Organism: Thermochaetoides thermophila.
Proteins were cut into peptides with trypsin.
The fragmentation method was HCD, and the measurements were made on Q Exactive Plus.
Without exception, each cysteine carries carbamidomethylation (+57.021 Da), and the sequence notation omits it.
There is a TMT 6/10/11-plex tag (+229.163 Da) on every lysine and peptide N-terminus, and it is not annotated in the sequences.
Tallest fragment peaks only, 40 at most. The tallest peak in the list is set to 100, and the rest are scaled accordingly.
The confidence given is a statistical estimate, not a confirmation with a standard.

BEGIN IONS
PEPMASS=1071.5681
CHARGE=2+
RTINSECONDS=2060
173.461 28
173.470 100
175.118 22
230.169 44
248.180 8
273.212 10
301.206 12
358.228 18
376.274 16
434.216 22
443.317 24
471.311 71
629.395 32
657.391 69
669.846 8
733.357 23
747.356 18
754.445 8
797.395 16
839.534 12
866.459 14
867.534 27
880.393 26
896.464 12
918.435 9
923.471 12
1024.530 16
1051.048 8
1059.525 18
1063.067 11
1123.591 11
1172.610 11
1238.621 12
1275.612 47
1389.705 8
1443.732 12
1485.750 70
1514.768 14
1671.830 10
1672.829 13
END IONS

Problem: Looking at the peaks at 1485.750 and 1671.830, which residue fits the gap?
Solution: The residue matching the gap of 186.080 is tryptophan (W), residue mass 186.079.

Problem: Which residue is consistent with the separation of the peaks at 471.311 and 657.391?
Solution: The spacing of 186.080 matches tryptophan (W), whose residue mass is 186.079.

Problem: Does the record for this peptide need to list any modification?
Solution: None.

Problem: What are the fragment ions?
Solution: 175.12 is y1 | 434.22 is y3 | 880.39 is y7 | 1275.61 is y11 | 1485.75 is y13 | 1671.83 is y14 | 301.21 is b1 | 358.23 is b2 | 471.31 is b3 | 657.39 is b4 | 754.45 is b5 | 867.53 is b6 | 273.21 is a1 | 443.32 is a3 | 629.40 is a4 | 839.53 is a6 | 1063.07 is p-NH3 2+ | 230.17 is whole tag | 1672.83 is y14 isotope

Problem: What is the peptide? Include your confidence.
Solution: AGLWPLPANLPFSDVCR, confident

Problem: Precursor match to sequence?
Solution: The calculated value is m/z 1071.5720, and the resulting error is -3.7 ppm.